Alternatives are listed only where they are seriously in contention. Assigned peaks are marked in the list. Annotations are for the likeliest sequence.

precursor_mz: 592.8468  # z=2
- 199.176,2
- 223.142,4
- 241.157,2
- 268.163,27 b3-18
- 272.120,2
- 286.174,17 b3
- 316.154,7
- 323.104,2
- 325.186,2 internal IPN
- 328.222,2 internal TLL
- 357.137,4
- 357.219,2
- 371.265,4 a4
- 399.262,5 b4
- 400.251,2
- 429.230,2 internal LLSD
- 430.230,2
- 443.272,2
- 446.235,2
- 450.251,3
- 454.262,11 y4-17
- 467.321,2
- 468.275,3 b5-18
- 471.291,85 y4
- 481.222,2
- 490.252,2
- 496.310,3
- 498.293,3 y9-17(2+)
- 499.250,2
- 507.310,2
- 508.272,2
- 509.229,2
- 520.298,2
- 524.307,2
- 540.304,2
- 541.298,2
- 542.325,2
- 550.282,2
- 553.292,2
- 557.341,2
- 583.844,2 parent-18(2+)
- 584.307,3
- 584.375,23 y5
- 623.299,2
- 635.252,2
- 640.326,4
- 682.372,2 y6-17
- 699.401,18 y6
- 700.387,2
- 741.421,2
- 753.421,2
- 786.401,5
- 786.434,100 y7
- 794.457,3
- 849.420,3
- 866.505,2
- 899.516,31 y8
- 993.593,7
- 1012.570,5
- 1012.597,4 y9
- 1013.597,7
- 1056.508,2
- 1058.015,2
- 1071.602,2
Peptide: ATLLSDIPNIK
Confidence in the match: high
Modifications: none; Calculated monoisotopic mass: 1183.6812 Da; Error: -1.8 ppm; Intensity explained: 74%; Bonds covered: 6 of 10; Order taken from the database: A1-T2, P8-K11

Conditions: The sample derives from Saccharomyces cerevisiae. Experimental condition: strain: BY4741; material: isolated vacuoles; genotype: vps35 deletion; time: stationary phase. For digestion, trypsin was used. Spectra were acquired on timsTOF Pro.